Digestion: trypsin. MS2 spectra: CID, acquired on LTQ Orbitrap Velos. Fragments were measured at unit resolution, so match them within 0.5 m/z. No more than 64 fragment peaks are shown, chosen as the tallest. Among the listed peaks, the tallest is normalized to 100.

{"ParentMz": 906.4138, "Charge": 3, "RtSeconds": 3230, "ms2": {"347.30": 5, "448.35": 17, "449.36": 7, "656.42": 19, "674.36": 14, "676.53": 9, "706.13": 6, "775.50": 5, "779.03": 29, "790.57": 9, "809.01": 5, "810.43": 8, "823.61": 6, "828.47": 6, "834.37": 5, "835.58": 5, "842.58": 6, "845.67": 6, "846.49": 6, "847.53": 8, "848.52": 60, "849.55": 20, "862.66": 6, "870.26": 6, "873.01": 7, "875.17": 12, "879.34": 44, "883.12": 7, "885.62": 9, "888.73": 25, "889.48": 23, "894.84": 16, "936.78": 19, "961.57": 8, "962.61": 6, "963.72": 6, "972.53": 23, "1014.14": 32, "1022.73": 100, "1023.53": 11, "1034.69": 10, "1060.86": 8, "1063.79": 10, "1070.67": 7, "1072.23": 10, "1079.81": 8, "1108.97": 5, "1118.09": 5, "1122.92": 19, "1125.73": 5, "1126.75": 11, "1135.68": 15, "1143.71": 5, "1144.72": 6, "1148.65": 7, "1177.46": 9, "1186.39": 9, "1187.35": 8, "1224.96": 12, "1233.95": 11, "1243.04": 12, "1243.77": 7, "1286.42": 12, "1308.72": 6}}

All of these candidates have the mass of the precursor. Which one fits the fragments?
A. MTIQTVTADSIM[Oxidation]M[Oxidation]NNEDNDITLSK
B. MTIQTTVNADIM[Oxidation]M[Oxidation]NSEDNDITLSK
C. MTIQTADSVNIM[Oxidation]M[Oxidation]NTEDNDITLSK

Answer: A
The b and y ions that match come to 20 for A, 12 for B and 13 for C.

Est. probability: 99%
Peak annotations:
347.30 y3
448.35 y4
656.42 b6-H2O
674.36 b6
676.53 y6
775.50 b7
779.03 y13^2
790.57 y7
828.47 b8-H2O
842.58 b15^2
879.34 y15^2
936.78 y16^2
961.57 b9
962.61 b9 M+1
1022.73 y18^2
1034.69 y9
1072.23 y19^2
1122.92 y20^2
1126.75 b20-H2O^2
1135.68 b20^2
1143.71 b11-H2O
1148.65 y10
1186.39 y21^2 or b21^2
1243.04 y22^2 or b22^2
1286.42 b23^2
1308.72 b12